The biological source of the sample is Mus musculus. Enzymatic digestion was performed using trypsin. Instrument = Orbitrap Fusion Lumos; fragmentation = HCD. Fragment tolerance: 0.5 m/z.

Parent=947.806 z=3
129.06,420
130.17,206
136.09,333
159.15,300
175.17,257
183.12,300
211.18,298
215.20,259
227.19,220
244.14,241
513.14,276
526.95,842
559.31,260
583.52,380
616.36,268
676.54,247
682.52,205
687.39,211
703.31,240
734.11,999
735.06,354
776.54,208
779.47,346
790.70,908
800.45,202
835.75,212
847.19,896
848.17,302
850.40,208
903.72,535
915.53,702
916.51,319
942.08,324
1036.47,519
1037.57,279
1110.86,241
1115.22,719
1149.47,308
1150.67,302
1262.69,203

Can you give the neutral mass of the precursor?
Mass (neutral) 2840.396 Da, computed as (m/z − 1.00728) × 3.

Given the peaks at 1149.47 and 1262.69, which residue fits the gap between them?
A residue mass of 113.08, that of leucine or isoleucine (L/I), matches the observed gap of 113.22.

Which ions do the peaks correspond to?
559.31 -> y5; 616.36 -> y6 +G; 703.31 -> y7 +S; 850.40 -> y8 +F; 1036.47 -> y9 +W; 1149.47 -> y10 +I; 1262.69 -> y11 +L; 136.09 -> b2++ +RN; 687.39 -> b6; 800.45 -> b7 +I; 915.53 -> b8 +D; 526.95 -> b9++ +H; 583.52 -> b10++ +I; 676.54 -> b12++ +GE; 734.11 -> b13++ +D; 790.70 -> b14++ +L; 847.19 -> b15++ +L; 903.72 -> b16++ +I; 129.06 -> a1 or y1-H2O; 942.08 -> precursor-H2O+++; 159.15 -> immonium W; 916.51 -> b8 isotope; 1037.57 -> y9 isotope

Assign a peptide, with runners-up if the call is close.
RNETSVIDHIGEDLLIWFSGPGEEK 99%